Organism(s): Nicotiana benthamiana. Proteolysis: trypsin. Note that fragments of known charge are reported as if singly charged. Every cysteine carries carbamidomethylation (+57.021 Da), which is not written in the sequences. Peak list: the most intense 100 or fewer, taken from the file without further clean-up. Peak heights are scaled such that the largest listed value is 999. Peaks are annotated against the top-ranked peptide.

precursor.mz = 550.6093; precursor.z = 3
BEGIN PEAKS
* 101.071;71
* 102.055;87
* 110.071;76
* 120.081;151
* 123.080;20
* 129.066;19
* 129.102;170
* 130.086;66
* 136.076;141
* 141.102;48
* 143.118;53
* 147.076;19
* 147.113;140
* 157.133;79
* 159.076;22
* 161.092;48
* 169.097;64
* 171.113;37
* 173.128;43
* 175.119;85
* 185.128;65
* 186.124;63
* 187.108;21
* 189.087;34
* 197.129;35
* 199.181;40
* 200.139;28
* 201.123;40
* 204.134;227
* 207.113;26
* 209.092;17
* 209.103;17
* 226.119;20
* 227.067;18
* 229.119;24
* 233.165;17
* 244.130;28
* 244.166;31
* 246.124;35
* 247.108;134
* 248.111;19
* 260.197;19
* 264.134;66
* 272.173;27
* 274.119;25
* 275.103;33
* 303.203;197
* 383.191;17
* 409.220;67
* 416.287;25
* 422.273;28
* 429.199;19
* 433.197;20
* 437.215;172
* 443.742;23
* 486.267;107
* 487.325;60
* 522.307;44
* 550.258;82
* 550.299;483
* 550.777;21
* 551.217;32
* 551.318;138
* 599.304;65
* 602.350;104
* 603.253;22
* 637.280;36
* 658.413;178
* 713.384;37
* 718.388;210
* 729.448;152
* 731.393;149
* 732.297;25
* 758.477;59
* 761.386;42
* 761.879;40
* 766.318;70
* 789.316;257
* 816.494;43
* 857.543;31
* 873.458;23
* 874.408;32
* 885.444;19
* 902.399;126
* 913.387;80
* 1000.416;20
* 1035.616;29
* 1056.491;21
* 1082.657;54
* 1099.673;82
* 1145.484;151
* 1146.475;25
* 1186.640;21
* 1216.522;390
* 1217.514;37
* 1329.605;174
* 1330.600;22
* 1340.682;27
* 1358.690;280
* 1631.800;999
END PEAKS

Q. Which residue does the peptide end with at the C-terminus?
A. It is lysine (K).

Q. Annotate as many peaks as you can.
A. 101.071 a1; 102.055 imm E; 129.102 y1-H2O; 130.086 y1-NH3; 136.076 imm Y; 147.113 y1; 186.124 y2-H2O; 187.108 y2-NH3; 204.134 y2; 244.166 y5^2; 264.134 a2; 274.119 b2-H2O; 275.103 b2-NH3; 303.203 y3; 416.287 y4; 429.199 internal EGIE; 487.325 y5; 602.350 y6; 603.253 b5-NH3; 713.384 y7-H2O; 731.393 y7; 732.297 b6-NH3; 761.386 y14^2; 789.316 b7-NH3; 902.399 b8-NH3; 1145.484 b10-H2O; 1186.640 y11; 1216.522 b11-H2O; 1329.605 b12-H2O; 1330.600 b12-H2O+i; 1340.682 y13-H2O; 1358.690 y13

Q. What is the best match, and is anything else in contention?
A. QYGDREGIEDAIVGK
Match probability: 99%
Other contenders: none